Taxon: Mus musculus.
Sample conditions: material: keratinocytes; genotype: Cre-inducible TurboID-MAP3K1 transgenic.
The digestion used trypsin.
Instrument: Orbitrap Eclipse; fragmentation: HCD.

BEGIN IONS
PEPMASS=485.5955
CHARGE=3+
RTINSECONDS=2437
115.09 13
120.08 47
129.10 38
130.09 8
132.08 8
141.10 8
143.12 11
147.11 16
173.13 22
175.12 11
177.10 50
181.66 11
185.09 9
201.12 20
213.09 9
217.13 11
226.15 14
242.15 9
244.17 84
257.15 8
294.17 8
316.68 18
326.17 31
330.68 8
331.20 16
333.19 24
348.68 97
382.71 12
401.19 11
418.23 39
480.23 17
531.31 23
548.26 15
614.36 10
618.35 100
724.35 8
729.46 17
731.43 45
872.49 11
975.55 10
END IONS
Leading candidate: [Carbamidomethyl]-FKM[Oxidation]PFLSISSPK (prob. 60%) / FK[Carbamidomethyl]M[Oxidation]PFLSISSPK (prob. 10%)
The site of the modification is ambiguous.
Observed mass: 1453.765 Da
Ions assigned (top candidate): 618.35 -> y6; 244.17 -> y2; 177.10 -> a1; 120.08 -> Imm-F; 731.43 -> y7; 418.23 -> y4; 129.10 -> y1-H2O; 333.19 -> b2; 531.31 -> y5; 173.13 -> internal LS-CO; 201.12 -> internal LS; 480.23 -> b3; 147.11 -> y1; 331.20 -> y3; 226.15 -> y2-H2O; 975.55 -> y9; 185.09 -> internal SP; 724.35 -> b5; 130.09 -> y1-NH3